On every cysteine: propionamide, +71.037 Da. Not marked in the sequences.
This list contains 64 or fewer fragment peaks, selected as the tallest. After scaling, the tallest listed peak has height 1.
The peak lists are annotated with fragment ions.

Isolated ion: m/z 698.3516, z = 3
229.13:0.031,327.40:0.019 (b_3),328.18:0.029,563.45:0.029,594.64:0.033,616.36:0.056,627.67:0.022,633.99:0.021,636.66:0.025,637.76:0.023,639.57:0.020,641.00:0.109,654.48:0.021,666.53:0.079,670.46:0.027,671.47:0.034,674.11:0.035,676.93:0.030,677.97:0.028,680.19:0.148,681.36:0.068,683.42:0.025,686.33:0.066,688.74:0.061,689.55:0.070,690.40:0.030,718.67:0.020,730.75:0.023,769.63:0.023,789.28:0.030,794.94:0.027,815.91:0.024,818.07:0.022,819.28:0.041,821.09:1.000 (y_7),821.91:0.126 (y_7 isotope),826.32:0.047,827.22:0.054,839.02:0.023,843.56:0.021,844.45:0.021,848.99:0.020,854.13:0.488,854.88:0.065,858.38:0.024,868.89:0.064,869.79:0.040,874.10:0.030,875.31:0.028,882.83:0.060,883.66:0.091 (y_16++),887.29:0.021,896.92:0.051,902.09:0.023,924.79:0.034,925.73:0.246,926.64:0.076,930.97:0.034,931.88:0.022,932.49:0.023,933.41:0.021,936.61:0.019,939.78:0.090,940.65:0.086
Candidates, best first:
- NVIEANQTLAAFMEGSLER	75%

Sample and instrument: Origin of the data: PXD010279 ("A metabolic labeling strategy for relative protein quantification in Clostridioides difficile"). Organism(s): Clostridioides difficile 630. The sample: strain: 630Δerm; material: cells; extract: cytosolic protein fraction; medium: brain heart infusion (BHI) complex medium; time: late exponential phase; internal standard: 15N-labelled cells grown on 15N-CDCM. Digestion enzyme: trypsin. Spectra were recorded on LTQ Orbitrap Velos using CID fragmentation. The fragment scans are low resolution (about ±0.5 m/z).